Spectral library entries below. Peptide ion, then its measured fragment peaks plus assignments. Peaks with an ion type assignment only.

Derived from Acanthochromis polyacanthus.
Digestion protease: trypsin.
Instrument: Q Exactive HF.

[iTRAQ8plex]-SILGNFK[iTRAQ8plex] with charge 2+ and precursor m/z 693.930
305.209,67 [tag ion]
392.242,100 [b1]
451.315,88 [y1]
477.329,33 [a2]
487.315,31 [b2-H2O]
505.327,67 [b2]
590.418,7 [a3]
598.384,31 [y2]
618.411,43 [b3]
675.426,10 [b4]
712.424,10 [y3]
769.443,35 [y4]
789.465,25 [b5]
882.524,24 [y5]
936.534,9 [b6]
How sure: 99%

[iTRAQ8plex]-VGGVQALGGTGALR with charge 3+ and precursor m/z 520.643
101.071,26 [imm(Q)]
112.087,6 [imm(R-NH3)]
129.066,6 [int GA]
129.103,5 [int GV-CO]
157.097,4 [int GV]
158.093,7 [y1-NH3]
172.108,4 [int QA-CO]
175.119,42 [y1]
200.103,4 [int QA]
214.118,4 [int GGV]
228.135,6 [int VQ]
271.177,7 [y2-NH3]
376.283,4 [a1]
404.279,30 [b1]
416.261,11 [y4]
461.300,12 [b2]
517.311,8 [y5]
518.322,74 [b3]
574.331,25 [y6]
589.401,11 [a4]
613.342,9 [y7-H2O]
614.333,5 [y7-NH3]
617.390,39 [b4]
631.352,100 [y7]
744.437,24 [y8]
745.447,43 [b5]
788.492,4 [a6]
815.475,20 [y9]
816.483,31 [b6]
How sure: 99%

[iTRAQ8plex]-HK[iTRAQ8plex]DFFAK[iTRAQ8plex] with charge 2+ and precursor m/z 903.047
110.071,17 [imm(H)]
305.210,87 [tag ion]
414.275,42 [a1]
442.270,84 [b1]
451.316,100 [y1]
522.355,41 [y2]
669.415,13 [y3]
816.492,51 [y4]
874.572,24 [b2]
931.521,28 [y5]
989.595,70 [b3]
1354.768,26 [b6]
1363.798,22 [y6]
How sure: 99%

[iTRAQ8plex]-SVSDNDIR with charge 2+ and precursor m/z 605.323
112.087,4 [imm(R-NH3)]
158.093,8 [y1-NH3]
175.119,44 [y1]
271.176,6 [y2-NH3]
288.203,100 [y2]
305.211,5 [tag ion]
392.243,10 [b1]
432.138,3 [int SDND]
473.299,3 [b2-H2O]
491.314,4 [b2]
517.274,10 [y4]
693.370,8 [b4]
719.336,3 [y6]
807.408,2 [b5]
818.398,4 [y7]
904.443,7 [b6-H2O]
905.427,40 [b6-NH3]
922.440,19 [b6]
How sure: 99%

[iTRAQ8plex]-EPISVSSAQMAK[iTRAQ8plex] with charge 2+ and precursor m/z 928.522
183.149,3 [int PI-CO]
211.144,2 [int PI]
280.164,3 [int PIS-H2O]
298.176,2 [int PIS]
305.210,9 [tag ion]
406.258,9 [a1]
434.253,100 [b1]
451.316,19 [y1]
522.351,10 [y2]
531.307,3 [b2]
616.395,3 [a3]
644.387,6 [b3]
653.393,6 [y3]
713.410,2 [b4-H2O]
731.420,3 [b4]
781.451,3 [y4]
812.471,2 [b5-H2O]
830.489,4 [b5]
852.478,3 [y5]
939.520,3 [y6]
986.535,2 [b7-H2O]
1026.551,5 [y7]
1125.615,2 [y8]
1203.637,3 [b9]
1212.655,4 [y9]
1422.785,15 [y11]
How sure: 99%

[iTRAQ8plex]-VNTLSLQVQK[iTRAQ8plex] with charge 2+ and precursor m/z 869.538
101.071,7 [imm(Q)]
305.210,48 [tag ion]
329.181,7 [int NTL]
376.286,15 [a1]
404.278,87 [b1]
451.316,100 [y1]
518.322,34 [b2]
562.351,15 [y2-NH3]
579.377,22 [y2]
601.364,8 [b3-H2O]
619.369,23 [b3]
678.445,22 [y3]
704.459,9 [a4]
714.447,8 [b4-H2O]
732.456,33 [b4]
789.470,8 [y4-NH3]
801.474,14 [b5-H2O]
806.511,10 [y4]
819.486,24 [b5]
914.564,12 [b6-H2O]
919.587,8 [y5]
932.569,12 [b6]
1006.615,21 [y6]
1060.626,29 [b7]
1159.708,16 [b8]
1220.759,8 [y8]
1287.750,10 [b9]
1288.756,11 [b9 isotope]
1334.792,18 [y9]
How sure: 99%